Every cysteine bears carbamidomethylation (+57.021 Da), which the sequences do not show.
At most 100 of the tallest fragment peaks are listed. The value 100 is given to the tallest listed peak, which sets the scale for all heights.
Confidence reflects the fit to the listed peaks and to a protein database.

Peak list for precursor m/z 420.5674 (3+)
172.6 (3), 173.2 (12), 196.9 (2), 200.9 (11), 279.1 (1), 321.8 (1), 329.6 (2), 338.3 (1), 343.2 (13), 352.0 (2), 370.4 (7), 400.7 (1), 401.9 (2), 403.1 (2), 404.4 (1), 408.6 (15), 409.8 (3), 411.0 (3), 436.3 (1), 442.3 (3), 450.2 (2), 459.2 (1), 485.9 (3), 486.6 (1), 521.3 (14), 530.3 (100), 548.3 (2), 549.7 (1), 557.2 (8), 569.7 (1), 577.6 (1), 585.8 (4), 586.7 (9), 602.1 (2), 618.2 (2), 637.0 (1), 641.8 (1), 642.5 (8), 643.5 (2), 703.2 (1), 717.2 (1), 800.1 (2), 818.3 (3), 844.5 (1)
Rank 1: SLSKDATDVPVK (secure, 99%)
Calculated mass: 1258.6769 Da
Intensity explained: 65%
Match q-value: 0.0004
Protein: DEAD-box ATP-dependent RNA helicase CshA (cshA, A0A2T5IF61)
Neutral mass: 1258.680 Da
What each peak is:
- 173.2: a2
- 200.9: b2
- 343.2: y3
- 442.3: y4
- 450.2: b9-H2O 2+
- 521.3: y10-H2O 2+
- 530.3: y10 2+
- 586.7: y11 2+
- 602.1: b6
- 818.3: b8

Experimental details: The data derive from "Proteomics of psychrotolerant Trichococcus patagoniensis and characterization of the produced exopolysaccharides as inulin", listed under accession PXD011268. The material is from Trichococcus patagoniensis. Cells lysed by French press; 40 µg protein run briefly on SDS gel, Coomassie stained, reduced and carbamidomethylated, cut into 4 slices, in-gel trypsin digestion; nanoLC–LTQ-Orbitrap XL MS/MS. Recorded for this sample: strain: DSM 18806T; material: cells; treatment: growth at 30 °C; extract: French press lysate, in-gel tryptic digest; fraction: gel slice b. The proteins were cleaved with trypsin. The fragmentation method was CID. Fragment masses are of low resolution, good to about 0.5 m/z.